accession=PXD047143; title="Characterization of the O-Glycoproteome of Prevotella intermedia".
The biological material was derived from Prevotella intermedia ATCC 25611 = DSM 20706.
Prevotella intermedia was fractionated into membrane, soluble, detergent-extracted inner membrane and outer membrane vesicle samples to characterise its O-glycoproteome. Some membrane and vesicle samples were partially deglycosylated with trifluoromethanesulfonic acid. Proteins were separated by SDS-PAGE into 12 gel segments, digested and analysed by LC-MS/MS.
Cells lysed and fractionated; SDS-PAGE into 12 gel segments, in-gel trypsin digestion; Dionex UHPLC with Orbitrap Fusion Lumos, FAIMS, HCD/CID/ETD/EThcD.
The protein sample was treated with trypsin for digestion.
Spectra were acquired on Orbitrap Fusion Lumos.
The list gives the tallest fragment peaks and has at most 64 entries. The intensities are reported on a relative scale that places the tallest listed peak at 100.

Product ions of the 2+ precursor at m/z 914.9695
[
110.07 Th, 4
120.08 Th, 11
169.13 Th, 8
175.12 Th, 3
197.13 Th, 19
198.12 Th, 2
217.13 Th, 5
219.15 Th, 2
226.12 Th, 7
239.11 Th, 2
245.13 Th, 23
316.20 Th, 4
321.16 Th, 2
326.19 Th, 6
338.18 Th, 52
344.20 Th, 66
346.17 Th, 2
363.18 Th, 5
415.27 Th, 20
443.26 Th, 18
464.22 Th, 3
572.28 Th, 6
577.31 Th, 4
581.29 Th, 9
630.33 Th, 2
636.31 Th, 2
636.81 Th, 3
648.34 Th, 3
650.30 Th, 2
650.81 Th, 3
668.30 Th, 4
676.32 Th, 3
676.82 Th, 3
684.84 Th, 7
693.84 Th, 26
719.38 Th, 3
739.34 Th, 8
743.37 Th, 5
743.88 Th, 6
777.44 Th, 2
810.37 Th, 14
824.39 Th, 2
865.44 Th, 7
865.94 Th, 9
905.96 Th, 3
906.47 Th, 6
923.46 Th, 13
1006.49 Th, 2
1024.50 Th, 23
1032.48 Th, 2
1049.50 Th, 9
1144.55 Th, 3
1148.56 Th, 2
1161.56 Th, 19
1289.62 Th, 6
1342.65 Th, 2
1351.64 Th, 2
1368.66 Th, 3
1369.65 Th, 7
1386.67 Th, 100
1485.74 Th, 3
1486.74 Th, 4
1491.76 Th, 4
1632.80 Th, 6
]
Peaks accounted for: {"y1": 175.12, "y2": 338.18, "y5": 668.30, "y6": 739.34, "y7": 810.37, "y8": 923.46, "y9": 1024.50, "y10": 1161.56, "y10^2": 581.29, "y11": 1289.62, "y12": 1386.67, "y12^2": 693.84, "y13": 1485.74, "y13^2": 743.37, "y14": 1632.80, "y15^2": 865.44, "b2": 197.13, "b3": 344.20, "b4": 443.26, "b14": 1491.76, "y2-NH3": 321.16, "y9-H2O": 1006.49, "y10-H2O^2": 572.28, "y11-H2O^2": 636.31, "y12-H2O": 1368.66, "y12-NH3": 1369.65, "y12-H2O^2": 684.84, "b3-H2O": 326.19, "a2": 169.13, "a3": 316.20, "a4": 415.27, "parent-H2O^2": 905.96, "int(PQ-CO)": 198.12, "int(PF-CO)": 217.13, "int(PQ)": 226.12, "int(HT)": 239.11, "int(PF)": 245.13, "int(PQH)": 363.18, "int(PQHT)": 464.22, "int(PQHTL)": 577.31, "int(PQHTLA)": 648.34, "Imm-H": 110.07, "Imm-F": 120.08, "y11-H2O^2 M+1": 636.81, "y13^2 M+1": 743.88, "y15^2 M+1": 865.94, "y13 M+1": 1486.74}
Putative IDs:
- VPFVPQHTLAANTDYR, 99%
Molecular formula: C83H125N23O24
Calculated monoisotopic mass: 1827.9268 Da
Mass error: -1.3 ppm
Bonds covered: 13 of 15
Measured neutral mass: 1827.924 Da